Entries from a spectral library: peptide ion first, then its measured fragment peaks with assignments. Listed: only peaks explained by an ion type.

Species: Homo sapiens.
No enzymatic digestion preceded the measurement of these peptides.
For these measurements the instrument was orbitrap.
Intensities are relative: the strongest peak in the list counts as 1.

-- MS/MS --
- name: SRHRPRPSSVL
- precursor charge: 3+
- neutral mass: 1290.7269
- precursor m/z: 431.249
m/z	Relative	Annotation
110.071	0.099	imm. H
132.102	0.283	y1
227.114	0.083	b2-NH3
478.766	0.065	b8-H2O^2
479.259	0.114	b8-NH3^2
487.773	0.055	b8^2
516.288	0.069	y9-NH3^2
522.284	0.259	b9-H2O^2
755.441	0.092	y7
790.448	0.078	b6
946.545	0.083	a8
957.513	0.045	b8-NH3
974.537	0.102	b8
1033.575	0.885	a9
1043.559	0.124	b9-H2O
1044.545	0.596	b9-NH3
1048.599	0.118	y9
1061.573	0.299	b9
1143.614	0.141	b10-NH3
1291.734	1.000	parent
Assignment confidence: very high

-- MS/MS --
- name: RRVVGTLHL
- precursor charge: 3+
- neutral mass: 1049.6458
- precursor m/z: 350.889
m/z	Relative	Annotation
110.071	1.000	imm. H
132.102	0.107	y1
157.108	0.017	b2^2
251.150	0.029	y2-H2O
269.162	0.063	y2
284.688	0.020	b5^2
320.195	0.025	y6^2
382.748	0.019	b7-H2O^2
395.251	0.029	b3-NH3
460.284	0.019	b8^2
551.341	0.020	b5-NH3
641.420	0.304	a6
651.405	0.213	b6-H2O
652.390	0.035	b6-NH3
669.416	0.368	b6
754.504	0.820	a7
765.475	0.022	b7-NH3
782.499	0.311	b7
1050.658	0.073	parent
Assignment confidence: very high

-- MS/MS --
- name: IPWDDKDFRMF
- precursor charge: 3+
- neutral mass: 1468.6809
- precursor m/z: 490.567
m/z	Relative	Annotation
120.081	0.756	imm. F
159.092	0.434	imm. W
166.086	0.253	y1
183.149	0.057	a2
256.145	0.365	int. PW-CO
284.139	0.146	int. PW
304.177	0.040	int. FR
399.166	0.142	int. PWD
413.699	0.036	y6-NH3^2
422.212	0.039	y6^2
453.227	0.136	y3
474.184	0.042	int. DDKD
514.193	0.085	int. PWDD
600.296	1.000	y4
621.768	0.082	y9-NH3^2
715.323	0.560	y5
843.418	0.337	y6
958.444	0.442	y7
1055.456	0.035	y8-H2O
1056.445	0.097	y8-NH3
1073.471	0.816	y8
1259.548	0.568	y9
1356.606	0.125	y10
Assignment confidence: very high

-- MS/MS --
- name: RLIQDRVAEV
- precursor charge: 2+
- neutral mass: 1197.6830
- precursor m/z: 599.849
m/z	Relative	Annotation
112.087	0.025	imm. R-NH3
229.118	0.036	y2-H2O
383.222	0.013	b6-NH3^2
383.276	0.015	b3
511.333	0.022	b4
532.796	0.016	b9-NH3^2
541.308	0.043	b9^2
573.335	0.056	y5
609.336	0.023	b5-NH3
626.362	0.073	b5
765.438	0.071	b6-NH3
782.462	0.060	b6
816.421	0.039	y7
864.509	0.049	b7-NH3
929.507	0.063	y8
935.545	0.025	b8-NH3
1042.595	0.044	y9
1198.690	1.000	parent
Assignment confidence: very high